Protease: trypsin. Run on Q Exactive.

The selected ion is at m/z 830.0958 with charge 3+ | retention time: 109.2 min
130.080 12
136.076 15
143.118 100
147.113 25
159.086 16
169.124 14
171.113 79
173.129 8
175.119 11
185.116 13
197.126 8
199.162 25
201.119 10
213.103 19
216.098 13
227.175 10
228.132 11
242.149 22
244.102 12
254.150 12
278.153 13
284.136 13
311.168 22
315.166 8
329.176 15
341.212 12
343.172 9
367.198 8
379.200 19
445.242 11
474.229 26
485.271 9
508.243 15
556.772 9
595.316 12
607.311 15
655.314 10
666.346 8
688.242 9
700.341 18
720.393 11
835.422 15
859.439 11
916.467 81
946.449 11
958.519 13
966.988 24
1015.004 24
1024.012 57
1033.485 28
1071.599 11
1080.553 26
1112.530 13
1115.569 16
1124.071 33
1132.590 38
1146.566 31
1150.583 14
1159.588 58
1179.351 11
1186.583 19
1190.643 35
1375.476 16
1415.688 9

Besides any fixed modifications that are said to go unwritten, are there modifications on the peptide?
None.

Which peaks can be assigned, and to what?
a2+ 143.118
y16++ 916.467
b2+ 171.113
y21++ 1159.588
y18++ 1024.012
y10+ 1132.590
y20++ 1124.071
y19++ 1080.553
y1+ 147.113
y17++ 966.988
y18-H2O++ 1015.004
b4-H2O+ 311.168
b3+ 242.149
y3+ 379.200
int. PYRPAD 700.341
y10-NH3+ 1115.569
y4+ 508.243
y5+ 607.311
imm. Y 136.076
y7+ 835.422
y21-H2O++ 1150.583
y2+ 278.153
int. NT 216.098
y6+ 720.393
int. SLN 315.166

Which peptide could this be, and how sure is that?
AVASLNTPYRPADPTVDIVETMK 0.99
Another precursor seems to contribute: AVGDGILSSTYIDGYK, charge 2, m/z 829.92; its peaks: b3+ 228.132, y3+ 367.198, y8+ 946.449, y9+ 1033.485, y10+ 1146.566